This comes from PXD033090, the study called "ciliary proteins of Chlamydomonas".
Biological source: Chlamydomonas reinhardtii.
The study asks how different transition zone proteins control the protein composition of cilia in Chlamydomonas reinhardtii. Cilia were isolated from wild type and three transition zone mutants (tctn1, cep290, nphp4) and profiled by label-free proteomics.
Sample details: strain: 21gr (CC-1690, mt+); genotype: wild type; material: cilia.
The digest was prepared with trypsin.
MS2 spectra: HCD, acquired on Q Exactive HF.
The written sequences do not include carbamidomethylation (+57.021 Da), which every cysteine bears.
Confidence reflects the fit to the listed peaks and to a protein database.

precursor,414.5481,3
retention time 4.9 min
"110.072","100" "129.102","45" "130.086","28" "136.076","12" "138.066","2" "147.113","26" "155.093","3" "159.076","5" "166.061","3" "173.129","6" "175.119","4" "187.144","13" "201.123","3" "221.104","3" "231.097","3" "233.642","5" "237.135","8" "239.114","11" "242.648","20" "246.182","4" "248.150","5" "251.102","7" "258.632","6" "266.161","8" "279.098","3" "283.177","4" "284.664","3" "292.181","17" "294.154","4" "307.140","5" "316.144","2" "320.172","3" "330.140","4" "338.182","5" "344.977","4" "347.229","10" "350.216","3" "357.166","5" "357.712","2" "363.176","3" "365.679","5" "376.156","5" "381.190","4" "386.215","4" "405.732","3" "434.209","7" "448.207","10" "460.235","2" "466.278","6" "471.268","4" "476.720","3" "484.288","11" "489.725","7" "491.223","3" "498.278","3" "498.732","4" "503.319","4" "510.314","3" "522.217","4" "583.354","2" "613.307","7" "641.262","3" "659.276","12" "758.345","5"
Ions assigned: immonium H at 110.072, y_1-H2O at 129.102, y_1-NH3 at 130.086, y_1 at 147.113, y_4++ at 242.648, y_5++ at 292.181, immonium Y at 136.076, b_5 at 659.276, y_4 at 484.288, HT internal at 239.114, b_7++ at 448.207, y_3 at 347.229, b_2 at 266.161, VH internal at 237.135, DY-CO internal at 251.102, b_8-H2O++ at 489.725, TV-CO internal at 173.129, y_4-H2O at 466.278, VHT internal at 338.182, b_2-H2O at 248.150, y_4-H2O++ at 233.642, b_6 at 758.345, y_5-H2O++ at 283.177, y_2 at 246.182, KDYD internal at 522.217, b_3 at 381.190, b_8++ at 498.732, b_5++ at 330.140, b_3-H2O at 363.176, VHT-H2O internal at 320.172, DY internal at 279.098, HT-H2O internal at 221.104, TV internal at 201.123, b_5-H2O at 641.262, y_5 at 583.354
Best hit: HKDYDVHTVK (prob. 0.99)
Modifications: none
Cleavages seen: 7 of 9
Measured neutral mass: 1240.622 Da
Stretches of unproven order: H1-K2, Y4-D5